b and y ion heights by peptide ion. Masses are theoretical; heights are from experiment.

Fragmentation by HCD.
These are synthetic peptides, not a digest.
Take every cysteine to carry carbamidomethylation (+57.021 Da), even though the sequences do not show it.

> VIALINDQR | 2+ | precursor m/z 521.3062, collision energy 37
175.119 9 y1+
213.160 46 b2+
284.197 26 b3+
303.178 73 y2+
397.281 3 b4+
418.204 3 y3+
532.247 22 y4+
645.331 35 y5+
758.416 26 y6+
829.453 100 y7+
942.537 5 y8+

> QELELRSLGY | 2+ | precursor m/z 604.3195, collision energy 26
182.081 7 y1+
239.103 12 y2+
258.108 6 b2+
371.193 2 b3+
475.769 2 y8++
485.272 1 b8++
500.235 1 b4+
513.783 2 b9++
595.320 100 y5+
708.404 12 y6+
837.446 11 y7+
950.531 15 y8+
969.536 2 b8+
1079.573 2 y9+

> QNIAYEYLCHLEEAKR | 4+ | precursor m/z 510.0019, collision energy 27
175.119 4 y1+
187.629 7 y3++
243.109 7 b2+
303.214 1 y2+
348.175 2 y8+++
356.193 6 b3+
373.214 2 y6++
374.251 3 y3+
385.869 6 y9+++
427.230 11 b4+
440.224 16 y10+++
441.743 12 y7++
483.238 5 y11+++
503.294 4 y4+
521.759 55 y8++
537.593 34 y12+++
561.272 20 y13+++
578.301 52 y9++
590.293 7 b5+
598.966 4 y14+++
632.336 7 y5+
659.832 100 y10++
703.332 2 b11++
719.336 7 b6+
724.354 56 y11++
745.420 6 y6+
805.885 22 y12++
841.404 15 y13++
882.479 5 y7+
1042.510 2 y8+

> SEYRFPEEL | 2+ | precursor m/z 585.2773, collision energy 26
132.102 35 y1+
217.082 44 b2+
261.145 10 y2+
342.161 3 b5++
390.687 10 b6++
455.209 10 b7++
487.240 15 y4+
519.730 32 b8++
536.246 23 b4+
634.308 8 y5+
683.315 44 b5+
780.367 4 b6+
790.409 15 y6+
909.410 100 b7+
953.473 79 y7+
1038.453 77 b8+

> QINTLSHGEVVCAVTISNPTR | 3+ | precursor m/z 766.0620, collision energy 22
373.219 23 y3+
487.262 31 y4+
540.278 15 b10++
559.785 15 y10++
574.294 62 y5+
589.812 15 b11++
669.827 23 b12++
687.378 38 y6+
705.346 62 b13++
754.880 38 b14++
788.426 100 y7+
805.404 31 b15++
887.495 31 y8+
905.462 15 b17++
958.532 23 y9+
1028.018 23 y19++
1079.548 8 b10+
1118.562 23 y10+
1178.616 15 b11+

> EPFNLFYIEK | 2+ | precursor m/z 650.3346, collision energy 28
147.113 23 y1+
227.103 3 b2+
276.155 49 y2+
389.239 41 y3+
537.287 9 y8++
552.303 74 y4+
585.813 18 y9++
601.298 2 b5+
699.371 100 y5+
812.455 42 y6+
911.430 3 b7+
926.498 33 y7+
1024.514 2 b8+
1073.567 21 y8+

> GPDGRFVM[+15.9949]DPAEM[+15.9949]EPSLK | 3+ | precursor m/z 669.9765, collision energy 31
147.113 18 y1+
155.081 21 b2+
260.197 10 y2+
270.108 16 b3+
347.229 6 y3+
365.188 10 b7++
425.205 3 y7++
438.705 17 b8++
444.282 95 y4+
483.231 13 b5+
496.219 52 b9++
509.250 100 y9++
544.745 9 b10++
566.763 8 y10++
573.324 20 y5+
580.264 13 b11++
630.299 12 b6+
644.785 8 b12++
689.815 2 y12++
720.360 45 y6+
729.368 45 b7+
782.824 2 b14++
849.402 64 y7+
869.911 5 y15++
876.403 25 b8+
920.439 55 y8+
927.424 79 y16++
991.430 82 b9+
1017.492 81 y9+
1132.519 18 y10+
1159.520 8 b11+

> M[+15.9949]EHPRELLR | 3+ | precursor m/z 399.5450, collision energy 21
175.119 2 y1+
277.085 5 b2+
334.153 1 b5++
343.719 2 y5++
392.245 100 y6++
398.674 1 b6++
401.287 1 y3+
414.144 10 b3+
460.775 66 y7++
525.296 20 y8++

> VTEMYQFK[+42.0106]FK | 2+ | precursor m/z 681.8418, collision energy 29
147.113 14 y1+
201.123 37 b2+
294.181 18 y2+
330.166 16 b3+
464.287 33 y3+
517.262 4 y7++
611.355 47 y4+
739.414 49 y5+
902.477 100 y6+
1033.518 81 y7+
1162.560 92 y8+
1263.608 26 y9+

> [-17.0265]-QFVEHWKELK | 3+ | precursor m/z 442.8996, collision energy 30
147.113 34 y1+
259.108 15 b2+
259.171 3 y4++
260.197 47 y2+
352.211 12 y5++
358.176 10 b3+
389.239 12 y3+
420.740 85 y6++
469.730 1 b7++
485.261 87 y7++
534.251 12 b8++
534.795 100 y8++
590.793 6 b9++
608.330 6 y9++
624.278 6 b5+
703.414 27 y5+
810.357 3 b6+
840.473 8 y6+
938.452 2 b7+
969.515 2 y7+
1067.495 1 b8+